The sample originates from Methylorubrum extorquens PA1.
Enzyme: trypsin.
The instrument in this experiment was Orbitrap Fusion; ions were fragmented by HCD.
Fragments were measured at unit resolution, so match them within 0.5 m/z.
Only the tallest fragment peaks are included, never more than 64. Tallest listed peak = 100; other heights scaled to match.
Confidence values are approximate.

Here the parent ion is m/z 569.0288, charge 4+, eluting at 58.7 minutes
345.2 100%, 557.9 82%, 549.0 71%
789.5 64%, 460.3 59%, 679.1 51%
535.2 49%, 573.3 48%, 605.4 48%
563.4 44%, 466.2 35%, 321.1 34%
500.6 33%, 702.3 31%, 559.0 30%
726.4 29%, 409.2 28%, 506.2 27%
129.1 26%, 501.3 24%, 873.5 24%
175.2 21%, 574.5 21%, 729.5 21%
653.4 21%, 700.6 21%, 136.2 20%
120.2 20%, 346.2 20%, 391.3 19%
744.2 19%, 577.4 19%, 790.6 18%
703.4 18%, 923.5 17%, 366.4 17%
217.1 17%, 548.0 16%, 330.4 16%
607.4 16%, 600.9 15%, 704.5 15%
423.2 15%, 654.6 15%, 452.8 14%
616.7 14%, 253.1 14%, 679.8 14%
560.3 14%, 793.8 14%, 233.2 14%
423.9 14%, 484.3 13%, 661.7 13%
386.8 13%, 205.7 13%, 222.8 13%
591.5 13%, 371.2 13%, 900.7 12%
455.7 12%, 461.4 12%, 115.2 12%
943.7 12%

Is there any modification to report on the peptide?
No modification to report.

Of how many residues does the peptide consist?
Length: 20 residues.

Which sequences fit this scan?
RHDPYGFGPSLEQSEIDGLR, secure, 99%

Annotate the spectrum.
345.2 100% y3, 557.9 82% b10 2+, 549.0 71% b10-H2O 2+
789.5 64% y7, 460.3 59% y4, 679.1 51% b12 2+
535.2 49% ?, 573.3 48% y5, 605.4 48% b16 3+ or b11-H2O 2+
563.4 44% ?, 466.2 35% b8 2+, 321.1 34% ?
500.6 33% ?, 702.3 31% y6, 559.0 30% ?
726.4 29% b6, 409.2 28% b3, 506.2 27% b4
129.1 26% a1, 501.3 24% ?, 873.5 24% b7
175.2 21% y1, 574.5 21% y5 iso1, 729.5 21% ?
653.4 21% ?, 700.6 21% ?, 136.2 20% imm(Y)
120.2 20% imm(F), 346.2 20% ?, 391.3 19% ?
744.2 19% ?, 577.4 19% ?, 790.6 18% y7 iso1
703.4 18% y6 iso1, 923.5 17% ?, 366.4 17% ?
217.1 17% ?, 548.0 16% ?, 330.4 16% ?
607.4 16% ?, 600.9 15% ?, 704.5 15% ?
423.2 15% ?, 654.6 15% ?, 452.8 14% ?
616.7 14% ?, 253.1 14% ?, 679.8 14% ?
560.3 14% ?, 793.8 14% ?, 233.2 14% ?
423.9 14% ?, 484.3 13% ?, 661.7 13% ?
386.8 13% ?, 205.7 13% ?, 222.8 13% ?
591.5 13% ?, 371.2 13% ?, 900.7 12% ?
455.7 12% ?, 461.4 12% y4 iso1, 115.2 12% ?
943.7 12% ?

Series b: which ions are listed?
b3, b4, b6, b7, b8, b10 and b12.

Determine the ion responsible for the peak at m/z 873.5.
m/z 873.5 is labelled b7, which refers to the first 7 residues (RHDPYGF), charge 1+.

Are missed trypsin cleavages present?
Yes, 1: after R1.

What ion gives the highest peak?
For m/z 345.2, the assignment is y3: the last 3 residues (GLR), charge 1+.